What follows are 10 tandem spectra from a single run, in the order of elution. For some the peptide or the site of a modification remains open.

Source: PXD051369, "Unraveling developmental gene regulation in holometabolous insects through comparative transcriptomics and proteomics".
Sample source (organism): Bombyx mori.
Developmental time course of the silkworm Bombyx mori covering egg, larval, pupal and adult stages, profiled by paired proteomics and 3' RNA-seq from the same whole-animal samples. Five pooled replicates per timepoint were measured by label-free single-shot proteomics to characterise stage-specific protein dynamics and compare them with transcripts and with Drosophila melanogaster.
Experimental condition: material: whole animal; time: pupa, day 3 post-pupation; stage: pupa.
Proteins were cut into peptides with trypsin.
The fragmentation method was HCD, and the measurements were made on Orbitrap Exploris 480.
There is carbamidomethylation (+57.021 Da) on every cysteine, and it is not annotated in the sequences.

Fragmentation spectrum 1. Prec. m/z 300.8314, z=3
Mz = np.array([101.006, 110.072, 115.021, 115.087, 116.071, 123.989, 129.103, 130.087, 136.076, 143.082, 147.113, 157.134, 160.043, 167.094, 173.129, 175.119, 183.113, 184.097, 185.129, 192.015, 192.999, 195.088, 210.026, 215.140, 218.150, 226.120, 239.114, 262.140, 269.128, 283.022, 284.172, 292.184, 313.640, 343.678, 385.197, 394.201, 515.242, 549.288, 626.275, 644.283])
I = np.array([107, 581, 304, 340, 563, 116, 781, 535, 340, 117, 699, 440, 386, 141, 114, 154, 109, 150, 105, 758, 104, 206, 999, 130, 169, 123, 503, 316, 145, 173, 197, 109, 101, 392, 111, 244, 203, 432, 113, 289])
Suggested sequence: LTHSSIDK [99%]
Formula: C38H65N11O14 | Residues the ladder does not order: S4-I6
Fragment matches: imm. H at 110.072, y1-H2O at 129.103, y1-NH3 at 130.087, y1 at 147.113, b2 at 215.140, y2 at 262.140, y6++ at 343.678, y7-H2O++ at 385.197, y7++ at 394.201, y5 at 549.288

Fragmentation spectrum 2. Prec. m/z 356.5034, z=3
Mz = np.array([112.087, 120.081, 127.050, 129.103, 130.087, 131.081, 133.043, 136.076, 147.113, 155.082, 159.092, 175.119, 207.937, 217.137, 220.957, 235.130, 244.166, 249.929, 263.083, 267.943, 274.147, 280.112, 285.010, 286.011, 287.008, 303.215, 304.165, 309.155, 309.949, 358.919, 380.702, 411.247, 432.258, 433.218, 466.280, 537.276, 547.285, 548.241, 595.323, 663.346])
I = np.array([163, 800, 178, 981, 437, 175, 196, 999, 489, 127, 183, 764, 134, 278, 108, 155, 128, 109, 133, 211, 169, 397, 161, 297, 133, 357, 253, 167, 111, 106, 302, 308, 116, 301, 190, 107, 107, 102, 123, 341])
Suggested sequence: CFPGSTDKR [98%]
Formula: C44H70N14O15S | Residues the ladder does not order: C1-F2, G4-D7
Fragment matches: imm. R-NH3 at 112.087, imm. F at 120.081, a1 at 133.043, y1 at 175.119, a2 at 280.112, y2 at 303.215, y7++ at 380.702, y6 at 663.346

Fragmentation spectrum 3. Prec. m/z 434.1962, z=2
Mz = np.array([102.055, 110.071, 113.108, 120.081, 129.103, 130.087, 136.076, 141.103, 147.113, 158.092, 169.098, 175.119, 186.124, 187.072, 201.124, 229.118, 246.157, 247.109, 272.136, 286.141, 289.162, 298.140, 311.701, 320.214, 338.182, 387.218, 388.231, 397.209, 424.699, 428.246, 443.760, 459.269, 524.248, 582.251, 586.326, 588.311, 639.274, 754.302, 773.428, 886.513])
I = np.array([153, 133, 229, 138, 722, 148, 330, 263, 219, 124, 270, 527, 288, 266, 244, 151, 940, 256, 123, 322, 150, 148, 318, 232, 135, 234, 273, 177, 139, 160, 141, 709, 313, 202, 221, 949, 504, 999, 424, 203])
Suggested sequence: IDDYDAR [99%]
Formula: C36H54N10O15 | Residues the ladder does not order: Y4-D5
Fragment matches: imm. Y at 136.076, y1-NH3 at 158.092, y1 at 175.119, a2 at 201.124, b2 at 229.118, y2 at 246.157, y4 at 524.248, y5 at 639.274, y6 at 754.302

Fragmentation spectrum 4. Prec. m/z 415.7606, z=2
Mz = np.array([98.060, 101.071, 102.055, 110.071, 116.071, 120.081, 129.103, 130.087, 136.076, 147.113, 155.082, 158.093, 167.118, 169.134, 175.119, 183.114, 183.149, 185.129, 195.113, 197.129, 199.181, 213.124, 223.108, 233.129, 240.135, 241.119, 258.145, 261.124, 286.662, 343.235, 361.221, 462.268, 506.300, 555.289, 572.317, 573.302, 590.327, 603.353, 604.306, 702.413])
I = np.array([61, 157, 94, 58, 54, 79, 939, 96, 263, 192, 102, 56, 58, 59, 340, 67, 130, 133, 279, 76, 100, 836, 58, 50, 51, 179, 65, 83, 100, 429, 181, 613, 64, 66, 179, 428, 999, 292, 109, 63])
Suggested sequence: KVPYPVK [99%]
Formula: C41H67N9O9 | Residues the ladder does not order: K1-V2, P5-V6
Fragment matches: y1-H2O at 129.103, y1-NH3 at 130.087, imm. Y at 136.076, y1 at 147.113, y3 at 343.235, y4 at 506.300, y5 at 603.353

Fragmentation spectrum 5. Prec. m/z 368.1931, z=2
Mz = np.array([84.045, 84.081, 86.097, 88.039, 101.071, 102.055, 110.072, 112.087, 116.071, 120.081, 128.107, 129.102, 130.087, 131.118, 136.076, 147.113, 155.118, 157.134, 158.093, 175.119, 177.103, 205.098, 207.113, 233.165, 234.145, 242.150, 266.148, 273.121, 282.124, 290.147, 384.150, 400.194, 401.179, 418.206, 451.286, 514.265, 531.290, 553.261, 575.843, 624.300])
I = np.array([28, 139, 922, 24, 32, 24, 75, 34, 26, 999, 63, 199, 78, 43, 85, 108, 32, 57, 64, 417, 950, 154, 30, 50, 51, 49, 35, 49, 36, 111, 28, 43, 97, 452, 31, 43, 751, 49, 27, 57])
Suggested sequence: FGGALDR [60%]
Fragment matches: imm. L/I at 86.097, imm. D at 88.039, imm. R-NH3 at 112.087, imm. F at 120.081, y1-NH3 at 158.093, y1 at 175.119, a2 at 177.103, b2 at 205.098, int GAL at 242.150, y5++ at 266.148, y2-NH3 at 273.121, y2 at 290.147, y5-NH3 at 514.265, y5 at 531.290

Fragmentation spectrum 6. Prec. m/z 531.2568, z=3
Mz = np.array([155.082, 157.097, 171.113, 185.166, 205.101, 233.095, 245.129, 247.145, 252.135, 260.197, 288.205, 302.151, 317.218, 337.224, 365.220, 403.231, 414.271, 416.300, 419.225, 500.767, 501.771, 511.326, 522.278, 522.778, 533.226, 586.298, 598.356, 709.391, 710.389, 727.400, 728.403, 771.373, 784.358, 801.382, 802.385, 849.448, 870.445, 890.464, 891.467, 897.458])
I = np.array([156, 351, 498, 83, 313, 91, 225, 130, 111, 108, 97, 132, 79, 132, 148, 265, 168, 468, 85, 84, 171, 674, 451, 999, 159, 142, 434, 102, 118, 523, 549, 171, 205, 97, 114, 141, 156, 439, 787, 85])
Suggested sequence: TMTSPGFVGSAHSAGGK [90%]
Formula: C67H106N20O23S | Residues the ladder does not order: T1-M2, T3-S4, P5-F7, G9-H12, S13-K17
Fragment matches: a2 at 205.101, b2 at 233.095, y5 at 419.225, y13++ at 586.298, y9 at 771.373, y10 at 870.445

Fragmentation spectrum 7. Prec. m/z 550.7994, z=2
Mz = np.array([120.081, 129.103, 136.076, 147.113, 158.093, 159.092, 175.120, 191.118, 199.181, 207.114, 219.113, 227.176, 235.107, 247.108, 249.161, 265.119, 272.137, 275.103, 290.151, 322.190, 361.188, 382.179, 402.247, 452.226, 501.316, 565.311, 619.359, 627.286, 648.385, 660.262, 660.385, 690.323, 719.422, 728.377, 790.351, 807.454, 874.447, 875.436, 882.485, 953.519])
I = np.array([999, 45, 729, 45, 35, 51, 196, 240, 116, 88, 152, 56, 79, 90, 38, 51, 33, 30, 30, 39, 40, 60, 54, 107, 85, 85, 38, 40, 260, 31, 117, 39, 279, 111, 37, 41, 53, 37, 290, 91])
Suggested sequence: FAYAFVNLR [99%]
Formula: C54H77N13O12 | Residues the ladder does not order: N7-L8
Fragment matches: imm. F at 120.081, imm. Y at 136.076, y1-NH3 at 158.093, y1 at 175.120, a2 at 191.118, int AY-CO at 207.114, b2 at 219.113, int AY at 235.107, int FVN at 361.188, b3 at 382.179, y3 at 402.247, y4 at 501.316, y5 at 648.385, y6 at 719.422, y7 at 882.485, y8 at 953.519

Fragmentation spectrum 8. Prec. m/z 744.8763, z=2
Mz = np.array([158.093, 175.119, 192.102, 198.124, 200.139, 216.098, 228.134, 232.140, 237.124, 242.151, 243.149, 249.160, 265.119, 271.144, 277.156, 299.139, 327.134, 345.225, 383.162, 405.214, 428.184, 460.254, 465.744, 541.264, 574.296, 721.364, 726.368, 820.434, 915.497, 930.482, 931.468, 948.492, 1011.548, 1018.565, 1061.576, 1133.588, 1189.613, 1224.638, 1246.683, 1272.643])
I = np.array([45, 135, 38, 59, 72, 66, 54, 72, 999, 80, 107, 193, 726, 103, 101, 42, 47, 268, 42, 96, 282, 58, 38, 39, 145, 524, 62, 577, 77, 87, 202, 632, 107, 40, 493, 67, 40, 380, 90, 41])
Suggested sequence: TYYLQVFNDLGR [99%]
Formula: C69H101N17O20 | Residues the ladder does not order: T1-Y2
Fragment matches: y1-NH3 at 158.093, y1 at 175.119, int QV-CO at 200.139, int QV at 228.134, y2 at 232.140, a2 at 237.124, int LQ at 242.151, int YL-CO at 249.160, b2 at 265.119, int YL at 277.156, int YY-CO at 299.139, int YY at 327.134, y3 at 345.225, int YLQ at 405.214, b3 at 428.184, y4 at 460.254, y8-H2O++ at 465.744, b4 at 541.264, y5 at 574.296, y6 at 721.364, y7 at 820.434, y8-H2O at 930.482, y8-NH3 at 931.468, y8 at 948.492, y9 at 1061.576, y10 at 1224.638

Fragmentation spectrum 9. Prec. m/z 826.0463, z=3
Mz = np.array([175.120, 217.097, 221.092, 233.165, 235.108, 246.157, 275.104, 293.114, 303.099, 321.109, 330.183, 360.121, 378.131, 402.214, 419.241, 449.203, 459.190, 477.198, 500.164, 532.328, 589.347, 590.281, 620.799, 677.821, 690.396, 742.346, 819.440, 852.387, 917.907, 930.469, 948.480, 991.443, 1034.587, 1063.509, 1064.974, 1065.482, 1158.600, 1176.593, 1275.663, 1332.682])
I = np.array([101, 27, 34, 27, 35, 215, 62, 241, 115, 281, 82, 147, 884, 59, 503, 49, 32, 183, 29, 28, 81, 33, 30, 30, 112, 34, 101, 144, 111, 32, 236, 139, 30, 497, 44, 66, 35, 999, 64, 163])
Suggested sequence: FSLFFMGYENPAEVPRDDDAR [99%]
Formula: C111H158N28O35S | Residues the ladder does not order: F1-S2, G7-Y8, P11-D19
Fragment matches: y1 at 175.120, b2-H2O at 217.097, b2 at 235.108, y2 at 246.157, b3-H2O at 330.183, y11++ at 620.799, y12++ at 677.821, y13++ at 742.346, y15++ at 852.387, y16++ at 917.907, y17++ at 991.443, y18++ at 1064.974, y18++ M+1 at 1065.482

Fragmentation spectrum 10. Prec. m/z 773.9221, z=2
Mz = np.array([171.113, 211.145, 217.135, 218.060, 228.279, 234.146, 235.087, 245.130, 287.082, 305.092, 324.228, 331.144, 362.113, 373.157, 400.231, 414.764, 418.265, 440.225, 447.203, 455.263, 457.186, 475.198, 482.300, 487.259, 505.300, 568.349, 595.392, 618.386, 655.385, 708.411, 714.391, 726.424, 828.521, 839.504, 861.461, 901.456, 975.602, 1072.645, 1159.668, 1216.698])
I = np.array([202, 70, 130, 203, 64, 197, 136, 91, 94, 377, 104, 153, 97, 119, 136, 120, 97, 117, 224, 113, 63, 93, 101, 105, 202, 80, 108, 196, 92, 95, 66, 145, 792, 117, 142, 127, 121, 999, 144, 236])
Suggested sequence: GLCGSPFPILSAISK [99%]
Formula: C70H115N17O20S | Residues the ladder does not order: G1-L2, P6-F7, P8-I9, A12-I13, S14-K15
Fragment matches: b2 at 171.113, int PI at 211.145, int PF-CO at 217.135, int CG at 218.060, y2 at 234.146, int PF at 245.130, int CGS-H2O at 287.082, int CGS at 305.092, int PIL at 324.228, b3 at 331.144, y8++ at 414.764, y4 at 418.265, a5 at 447.203, int PFPI at 455.263, b5-H2O at 457.186, b5 at 475.198, int PILSA at 482.300, y5 at 505.300, int PFPIL at 568.349, y6 at 618.386, int PFPILS at 655.385, y8 at 828.521, y10 at 1072.645, y11 at 1159.668, y12 at 1216.698